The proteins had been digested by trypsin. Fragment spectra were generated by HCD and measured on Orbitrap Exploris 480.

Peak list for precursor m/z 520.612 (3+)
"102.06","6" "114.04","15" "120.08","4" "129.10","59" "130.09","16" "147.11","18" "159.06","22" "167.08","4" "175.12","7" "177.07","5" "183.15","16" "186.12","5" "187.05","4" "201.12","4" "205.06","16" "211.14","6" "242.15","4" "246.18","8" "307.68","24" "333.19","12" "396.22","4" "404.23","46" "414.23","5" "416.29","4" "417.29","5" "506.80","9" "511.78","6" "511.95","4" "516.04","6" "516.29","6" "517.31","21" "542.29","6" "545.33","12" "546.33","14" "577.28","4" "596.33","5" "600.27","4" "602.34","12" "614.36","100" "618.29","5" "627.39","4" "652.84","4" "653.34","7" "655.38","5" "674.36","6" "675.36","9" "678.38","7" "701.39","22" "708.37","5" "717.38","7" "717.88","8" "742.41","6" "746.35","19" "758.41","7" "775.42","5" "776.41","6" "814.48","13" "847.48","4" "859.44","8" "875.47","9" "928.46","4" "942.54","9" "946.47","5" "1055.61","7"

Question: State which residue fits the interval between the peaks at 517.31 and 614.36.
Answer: Observed 97.05, residue mass 97.05, matched to proline (P).

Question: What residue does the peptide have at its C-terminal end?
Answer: It is arginine (R).

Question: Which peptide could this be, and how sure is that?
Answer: {"CTDGKLQLSPIAGTR": "confident, 99%"}

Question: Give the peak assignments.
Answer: [(175.12, "y1"), (177.07, "a2"), (183.15, "PI-CO internal"), (186.12, "GK internal"), (187.05, "b2-H2O"), (201.12, "LS internal"), (205.06, "b2"), (211.14, "PI internal"), (242.15, "LQ internal"), (307.68, "y6++"), (333.19, "y3"), (404.23, "y4"), (414.23, "DGKL internal"), (517.31, "y5"), (600.27, "b6-H2O"), (614.36, "y6"), (618.29, "b6"), (678.38, "y13++"), (701.39, "y7"), (746.35, "b7"), (814.48, "y8"), (928.46, "b9-H2O"), (942.54, "y9"), (946.47, "b9"), (1055.61, "y10")]